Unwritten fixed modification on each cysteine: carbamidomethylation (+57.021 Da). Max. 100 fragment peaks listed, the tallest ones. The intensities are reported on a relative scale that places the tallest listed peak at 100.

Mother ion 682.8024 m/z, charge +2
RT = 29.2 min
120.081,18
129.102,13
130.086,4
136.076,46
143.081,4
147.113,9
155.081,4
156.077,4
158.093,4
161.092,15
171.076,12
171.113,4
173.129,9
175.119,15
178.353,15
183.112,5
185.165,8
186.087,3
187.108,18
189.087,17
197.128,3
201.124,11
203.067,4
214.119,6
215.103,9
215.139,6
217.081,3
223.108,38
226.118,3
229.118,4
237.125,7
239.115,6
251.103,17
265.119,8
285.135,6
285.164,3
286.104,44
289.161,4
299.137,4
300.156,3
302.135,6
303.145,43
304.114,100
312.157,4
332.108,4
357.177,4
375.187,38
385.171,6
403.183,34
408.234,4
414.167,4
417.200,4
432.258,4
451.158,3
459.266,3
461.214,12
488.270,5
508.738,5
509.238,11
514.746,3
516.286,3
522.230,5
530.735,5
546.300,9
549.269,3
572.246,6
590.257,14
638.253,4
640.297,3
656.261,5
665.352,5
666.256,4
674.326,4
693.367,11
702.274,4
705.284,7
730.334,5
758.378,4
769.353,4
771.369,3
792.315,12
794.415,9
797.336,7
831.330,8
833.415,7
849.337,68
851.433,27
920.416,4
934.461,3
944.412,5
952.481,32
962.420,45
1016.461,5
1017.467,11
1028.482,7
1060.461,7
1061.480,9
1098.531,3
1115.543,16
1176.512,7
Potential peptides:
#1 TSDVIGSDEGTHF (0.99)
Elemental formula: C57H85N15O24
Calculated mass: 1363.5892 Da
Explained intensity: 52%
Backbone bonds with an ion: 9 of 12
Order not shown by the fragments: T1-S2, G10-T11, H12-F13
Peak identities:
y2 303.145
y4 461.214
y5 590.257
y6 705.284
y7 792.315
y8 849.337
y9 962.420
y10 1061.480
y11 1176.512
b2 189.087
b3 304.114
b4 403.183
y2-18 285.135
y5-18 572.246
y8-18 831.330
y9-18 944.412
b2-18 171.076
b3-18 286.104
b4-18 385.171
a2 161.092
a4 375.187
int. IG 171.113
int. DV-28 187.108
int. SD 203.067
int. DV 215.103
int. TH 239.115
int. SDV 302.135
int. SDE 332.108
F immonium 120.081

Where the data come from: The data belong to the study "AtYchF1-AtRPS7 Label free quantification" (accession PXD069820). The biological material was derived from Arabidopsis thaliana. Enzymatic digestion was performed using trypsin. Mass spectrometer: Orbitrap Fusion Lumos. Fragmentation method: HCD.